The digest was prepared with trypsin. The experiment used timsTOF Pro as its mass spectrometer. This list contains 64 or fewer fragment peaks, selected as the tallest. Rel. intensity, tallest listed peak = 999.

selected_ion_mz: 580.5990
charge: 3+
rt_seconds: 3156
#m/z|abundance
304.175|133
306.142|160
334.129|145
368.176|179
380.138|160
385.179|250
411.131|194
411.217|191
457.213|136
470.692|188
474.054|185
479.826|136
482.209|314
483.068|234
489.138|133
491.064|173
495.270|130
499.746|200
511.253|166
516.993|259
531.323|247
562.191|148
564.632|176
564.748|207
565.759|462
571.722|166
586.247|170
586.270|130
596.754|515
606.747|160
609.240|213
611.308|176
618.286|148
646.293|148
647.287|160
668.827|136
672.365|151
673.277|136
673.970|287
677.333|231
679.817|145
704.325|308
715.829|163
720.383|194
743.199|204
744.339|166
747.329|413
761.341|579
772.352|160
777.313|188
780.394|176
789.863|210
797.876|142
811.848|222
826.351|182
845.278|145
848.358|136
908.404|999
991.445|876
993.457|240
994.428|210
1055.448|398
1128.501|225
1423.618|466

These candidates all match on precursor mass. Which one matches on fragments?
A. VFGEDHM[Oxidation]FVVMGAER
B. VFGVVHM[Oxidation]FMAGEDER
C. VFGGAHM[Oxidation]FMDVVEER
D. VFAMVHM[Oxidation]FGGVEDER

It is D, VFAMVHM[Oxidation]FGGVEDER. Looking at matched b and y ions, we get 1 for A, 1 for B, 3 for C and 8 for D.

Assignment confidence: 99%
Marked peaks: 368.176 (int(MVH)); 596.754 (y10^2+); 646.293 (y11^2+); 647.287 (y5); 704.325 (y6); 747.329 (y13^2+); 761.341 (y7); 811.848 (y14-H2O^2+); 908.404 (y8); 991.445 (y9-CH4SO); 1055.448 (y9); 1128.501 (y10-CH4SO)